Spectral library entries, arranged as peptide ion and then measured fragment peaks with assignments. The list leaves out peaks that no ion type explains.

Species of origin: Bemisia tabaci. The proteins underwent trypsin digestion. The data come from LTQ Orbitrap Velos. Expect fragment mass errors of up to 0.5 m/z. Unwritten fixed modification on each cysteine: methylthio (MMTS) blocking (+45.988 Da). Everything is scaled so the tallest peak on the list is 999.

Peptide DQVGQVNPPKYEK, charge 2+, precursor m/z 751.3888
244.19 131 b2
528.32 109 b5
580.39 224 y10 2+
620.84 46 y11-H2O 2+
627.24 252 b6
628.31 50 b6 13C
629.79 259 y11 2+
664.32 227 y5
693.79 417 y12 2+
723.33 62 b7-H2O
724.31 155 b7-NH3
725.37 69 b7-NH3 13C
741.37 218 b7
742.62 473 parent-H2O 2+
743.36 205 y6-H2O
761.42 999 y6
762.38 358 y6 13C
858.38 140 y7-NH3
875.38 603 y7
876.40 246 y7 13C
974.41 256 y8
975.39 196 y8 13C
1085.41 47 y9-NH3
1102.47 106 y9
1142.50 50 y10-NH3
1159.52 377 y10
1160.46 262 y10 13C
1258.53 86 y11
1259.60 76 y11 13C
Confidence: high